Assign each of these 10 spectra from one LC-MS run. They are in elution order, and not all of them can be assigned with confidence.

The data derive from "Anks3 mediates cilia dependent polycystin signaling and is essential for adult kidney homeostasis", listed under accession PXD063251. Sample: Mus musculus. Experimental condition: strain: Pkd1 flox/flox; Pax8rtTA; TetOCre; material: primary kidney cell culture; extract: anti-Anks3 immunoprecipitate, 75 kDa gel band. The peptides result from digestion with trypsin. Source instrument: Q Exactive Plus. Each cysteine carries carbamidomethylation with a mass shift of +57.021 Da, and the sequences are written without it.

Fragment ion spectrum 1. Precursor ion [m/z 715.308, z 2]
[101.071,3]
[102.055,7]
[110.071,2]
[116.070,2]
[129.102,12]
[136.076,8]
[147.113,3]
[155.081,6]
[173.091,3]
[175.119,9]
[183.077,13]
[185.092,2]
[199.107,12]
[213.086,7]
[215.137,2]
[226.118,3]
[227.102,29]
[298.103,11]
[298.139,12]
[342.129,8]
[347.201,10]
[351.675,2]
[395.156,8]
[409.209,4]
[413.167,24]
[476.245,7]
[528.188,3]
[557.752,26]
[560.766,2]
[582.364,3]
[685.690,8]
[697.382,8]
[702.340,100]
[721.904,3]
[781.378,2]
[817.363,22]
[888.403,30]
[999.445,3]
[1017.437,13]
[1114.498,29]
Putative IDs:
* EADPEADPEEATR, probability 99%
Peaks accounted for: 702.340 -> y6, 888.403 -> y8, 1114.498 -> y10, 227.102 -> internal PE, 557.752 -> y10^2, 413.167 -> b4, 817.363 -> y7, 1017.437 -> y9, 183.077 -> b2-18, 199.107 -> internal PE-28, 298.139 -> internal PEA, 298.103 -> b3-18, 347.201 -> y3, 175.119 -> y1, 342.129 -> internal DPE, 395.156 -> b4-18, 102.055 -> a1, 476.245 -> y4, 213.086 -> internal DP, 173.091 -> a2, 999.445 -> y9-18, 351.675 -> y6^2, 185.092 -> internal DP-28

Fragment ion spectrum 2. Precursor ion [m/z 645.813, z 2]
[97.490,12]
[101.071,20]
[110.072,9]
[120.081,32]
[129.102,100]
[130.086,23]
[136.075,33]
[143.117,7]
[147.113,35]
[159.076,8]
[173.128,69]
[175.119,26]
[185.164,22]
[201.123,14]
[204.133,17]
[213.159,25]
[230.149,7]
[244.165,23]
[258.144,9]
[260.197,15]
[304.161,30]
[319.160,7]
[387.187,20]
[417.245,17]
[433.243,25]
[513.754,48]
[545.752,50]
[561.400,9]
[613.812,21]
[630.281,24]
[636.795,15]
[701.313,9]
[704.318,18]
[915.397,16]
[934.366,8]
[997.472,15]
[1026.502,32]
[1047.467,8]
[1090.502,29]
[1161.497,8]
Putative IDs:
* SIPMRPADEM[Oxidation]K, probability 85%
* other, probability 15%
Peaks accounted for: 129.102 -> y1-18, 173.128 -> a2, 545.752 -> y9^2, 513.754 -> y9-64^2, 147.113 -> y1, 1026.502 -> y9-64, 1090.502 -> y9, 130.086 -> y1-17, 613.812 -> precursor-64^2, 997.472 -> b9, 636.795 -> precursor-18^2, 201.123 -> b2, 230.149 -> y2-64

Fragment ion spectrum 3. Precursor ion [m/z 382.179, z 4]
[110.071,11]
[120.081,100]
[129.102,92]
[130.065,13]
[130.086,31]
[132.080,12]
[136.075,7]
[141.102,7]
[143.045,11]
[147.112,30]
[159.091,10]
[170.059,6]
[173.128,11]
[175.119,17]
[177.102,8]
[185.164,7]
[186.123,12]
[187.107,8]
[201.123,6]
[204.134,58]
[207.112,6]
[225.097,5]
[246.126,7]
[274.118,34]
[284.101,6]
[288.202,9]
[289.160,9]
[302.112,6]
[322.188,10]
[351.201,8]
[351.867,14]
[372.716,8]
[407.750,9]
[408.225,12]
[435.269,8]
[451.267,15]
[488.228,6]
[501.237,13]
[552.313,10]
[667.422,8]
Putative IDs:
* DWKDKDQSDGFGK, probability 90%
Peaks accounted for: 120.081 -> imm. F, 129.102 -> y1-18, 204.134 -> y2, 274.118 -> a2, 130.086 -> y1-17, 147.112 -> y1, 408.225 -> y4, 186.123 -> y2-18, 159.091 -> imm. W, 187.107 -> y2-17, 351.201 -> y3, 302.112 -> b2, 284.101 -> b2-18

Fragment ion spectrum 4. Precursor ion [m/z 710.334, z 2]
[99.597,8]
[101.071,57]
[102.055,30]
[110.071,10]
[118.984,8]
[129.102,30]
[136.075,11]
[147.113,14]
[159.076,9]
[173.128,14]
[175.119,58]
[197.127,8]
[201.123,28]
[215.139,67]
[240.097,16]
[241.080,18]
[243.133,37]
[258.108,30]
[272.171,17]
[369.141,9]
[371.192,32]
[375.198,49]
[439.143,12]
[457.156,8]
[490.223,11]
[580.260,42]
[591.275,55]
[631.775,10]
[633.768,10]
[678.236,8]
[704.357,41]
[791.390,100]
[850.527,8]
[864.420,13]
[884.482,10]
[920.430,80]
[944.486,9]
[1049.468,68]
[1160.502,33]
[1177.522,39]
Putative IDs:
* LEQEESLTDAER, probability 99%
Peaks accounted for: 791.390 -> y7, 920.430 -> y8, 1049.468 -> y9, 215.139 -> a2, 175.119 -> y1, 101.071 -> imm. Q, 591.275 -> y5, 375.198 -> y3, 580.260 -> y10-18^2, 704.357 -> y6, 1177.522 -> y10, 243.133 -> b2, 1160.502 -> y10-17, 371.192 -> b3, 258.108 -> internal EQ, 102.055 -> imm. E, 201.123 -> internal SL, 240.097 -> internal EQ-18, 173.128 -> internal SL-28, 490.223 -> y4

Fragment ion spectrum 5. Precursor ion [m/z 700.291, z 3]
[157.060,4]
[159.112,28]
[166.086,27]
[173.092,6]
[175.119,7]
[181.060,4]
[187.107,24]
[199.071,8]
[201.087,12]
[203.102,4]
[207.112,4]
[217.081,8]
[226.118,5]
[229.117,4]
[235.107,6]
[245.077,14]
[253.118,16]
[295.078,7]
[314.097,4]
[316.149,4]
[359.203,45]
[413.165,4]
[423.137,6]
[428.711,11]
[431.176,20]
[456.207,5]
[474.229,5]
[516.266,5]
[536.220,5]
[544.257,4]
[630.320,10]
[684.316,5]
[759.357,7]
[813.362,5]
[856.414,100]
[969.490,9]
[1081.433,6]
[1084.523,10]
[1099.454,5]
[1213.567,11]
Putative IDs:
* EAAEQDPDKDIDESESSSF, probability 60%
* other, probability 40%
Peaks accounted for: 166.086 -> y1, 253.118 -> y2, 201.087 -> b2, 173.092 -> a2, 1081.433 -> b10-18, 235.107 -> y2-18, 1099.454 -> b10
Apparently also in the isolation window: SVEDLPEGVDPSR [z=2] - 175.119 -> y1, 187.107 -> b2, 316.149 -> b3, 359.203 -> y3, 431.176 -> b4, 474.229 -> y4, 630.320 -> y6, 856.414 -> y8, 1084.523 -> y10, 1213.567 -> y11

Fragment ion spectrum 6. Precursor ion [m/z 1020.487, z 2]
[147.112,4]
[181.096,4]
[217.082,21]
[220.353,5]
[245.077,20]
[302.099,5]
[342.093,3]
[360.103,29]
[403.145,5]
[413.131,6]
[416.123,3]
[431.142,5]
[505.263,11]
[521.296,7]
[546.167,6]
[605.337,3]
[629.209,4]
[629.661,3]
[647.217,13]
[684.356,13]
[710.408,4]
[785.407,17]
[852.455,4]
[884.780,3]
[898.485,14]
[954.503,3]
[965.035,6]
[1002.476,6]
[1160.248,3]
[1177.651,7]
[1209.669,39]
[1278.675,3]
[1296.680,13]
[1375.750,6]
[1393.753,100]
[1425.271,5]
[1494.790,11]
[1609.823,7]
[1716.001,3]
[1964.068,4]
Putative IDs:
* DEDADTPSPTLLTYSSSLK, probability 99%
Peaks accounted for: 1393.753 -> y13, 1209.669 -> y11, 360.103 -> b3, 217.082 -> a2, 245.077 -> b2, 785.407 -> y7, 898.485 -> y8, 684.356 -> y6, 647.217 -> b6, 1494.790 -> y14, 521.296 -> y5, 1609.823 -> y15, 413.131 -> b4-18, 1375.750 -> y13-18, 546.167 -> b5, 403.145 -> a4, 431.142 -> b4, 302.099 -> internal DAD, 629.209 -> b6-18, 147.112 -> y1, 605.337 -> y11^2, 1278.675 -> y12-18, 342.093 -> b3-18

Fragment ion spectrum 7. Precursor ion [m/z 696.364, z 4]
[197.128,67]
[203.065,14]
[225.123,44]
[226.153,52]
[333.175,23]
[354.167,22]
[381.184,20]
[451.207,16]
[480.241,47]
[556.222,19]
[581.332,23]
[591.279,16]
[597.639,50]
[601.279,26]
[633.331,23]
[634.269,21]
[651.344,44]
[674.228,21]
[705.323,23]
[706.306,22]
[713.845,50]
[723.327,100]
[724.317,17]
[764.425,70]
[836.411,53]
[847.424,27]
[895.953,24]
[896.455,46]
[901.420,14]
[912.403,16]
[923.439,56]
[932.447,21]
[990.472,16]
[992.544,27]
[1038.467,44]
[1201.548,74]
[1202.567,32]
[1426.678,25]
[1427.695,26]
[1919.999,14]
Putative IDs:
* IHAESLLLDPPAVPKPGDNLAEENSR, probability 90%
Peaks accounted for: 1201.548 -> y11, 764.425 -> b7, 713.845 -> y13^2, 597.639 -> y17^3, 896.455 -> y17^2 13C, 651.344 -> b6, 847.424 -> y16^2, 992.544 -> b9, 601.279 -> y11^2, 1426.678 -> y13, 895.953 -> y17^2, 705.323 -> y6, 633.331 -> b6-18, 932.447 -> y8, 634.269 -> y5

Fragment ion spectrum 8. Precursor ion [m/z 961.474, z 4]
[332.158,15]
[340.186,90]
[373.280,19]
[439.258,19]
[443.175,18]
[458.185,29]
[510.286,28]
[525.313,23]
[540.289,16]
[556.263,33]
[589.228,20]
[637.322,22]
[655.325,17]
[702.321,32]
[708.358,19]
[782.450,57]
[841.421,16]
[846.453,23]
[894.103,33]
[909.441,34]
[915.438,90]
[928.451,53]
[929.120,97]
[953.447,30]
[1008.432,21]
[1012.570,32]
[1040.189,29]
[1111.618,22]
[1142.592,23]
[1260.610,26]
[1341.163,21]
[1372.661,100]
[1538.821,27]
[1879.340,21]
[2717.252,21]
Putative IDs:
* DTPELVAYPLPQASSSYM[Oxidation]HGGSPSGSVVMVSGLHQLK, probability 90%
Peaks accounted for: 1372.661 -> y27^2, 340.186 -> internal PEL, 915.438 -> y27^3, 782.450 -> y7, 556.263 -> b5, 1012.570 -> y9, 1538.821 -> y15, 525.313 -> y4, 637.322 -> b6-18, 1111.618 -> y10, 708.358 -> b7-18, 443.175 -> b4, 655.325 -> b6, 332.158 -> internal AYP

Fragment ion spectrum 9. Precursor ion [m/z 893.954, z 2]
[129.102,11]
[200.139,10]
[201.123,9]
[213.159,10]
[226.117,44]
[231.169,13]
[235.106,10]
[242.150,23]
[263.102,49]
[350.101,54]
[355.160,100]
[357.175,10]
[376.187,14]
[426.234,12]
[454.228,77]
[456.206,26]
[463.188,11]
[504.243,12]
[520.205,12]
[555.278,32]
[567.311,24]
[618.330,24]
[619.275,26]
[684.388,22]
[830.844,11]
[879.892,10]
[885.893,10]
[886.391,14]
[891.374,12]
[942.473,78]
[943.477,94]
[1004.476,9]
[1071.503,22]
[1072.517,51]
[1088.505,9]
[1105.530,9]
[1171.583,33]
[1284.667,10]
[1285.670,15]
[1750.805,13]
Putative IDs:
* DFLQLVEPGGGGGANSLR, probability 90%
Peaks accounted for: 942.473 -> y11, 263.102 -> b2, 1071.503 -> y12, 376.187 -> b3, 504.243 -> b4, 235.106 -> a2

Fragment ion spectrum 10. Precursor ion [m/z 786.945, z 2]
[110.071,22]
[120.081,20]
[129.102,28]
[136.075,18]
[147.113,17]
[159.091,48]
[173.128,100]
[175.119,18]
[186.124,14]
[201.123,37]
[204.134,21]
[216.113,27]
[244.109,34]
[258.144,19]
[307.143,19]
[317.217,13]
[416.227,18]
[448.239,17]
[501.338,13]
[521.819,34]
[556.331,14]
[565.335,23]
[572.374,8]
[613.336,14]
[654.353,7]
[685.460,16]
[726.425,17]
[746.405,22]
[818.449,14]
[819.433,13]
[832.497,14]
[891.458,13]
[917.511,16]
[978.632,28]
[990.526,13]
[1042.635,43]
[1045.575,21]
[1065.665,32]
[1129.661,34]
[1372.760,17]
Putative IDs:
* TVGWSPLM[Oxidation]LAALLGK, probability 99%
Peaks accounted for: 173.128 -> a2, 159.091 -> imm. W, 1042.635 -> y10, 201.123 -> b2, 1129.661 -> y11, 521.819 -> y10^2, 244.109 -> internal GW, 1065.665 -> y11-64, 978.632 -> y10-64, 129.102 -> y1-18, 216.113 -> internal GW-28, 565.335 -> y11^2, 204.134 -> y2, 258.144 -> b3, 147.113 -> y1, 1372.760 -> y13, 685.460 -> y7, 556.331 -> y11-18^2, 832.497 -> y8, 186.124 -> y2-18, 613.336 -> internal PLM[Oxidation]LAA, 501.338 -> y5, 317.217 -> y3, 572.374 -> y6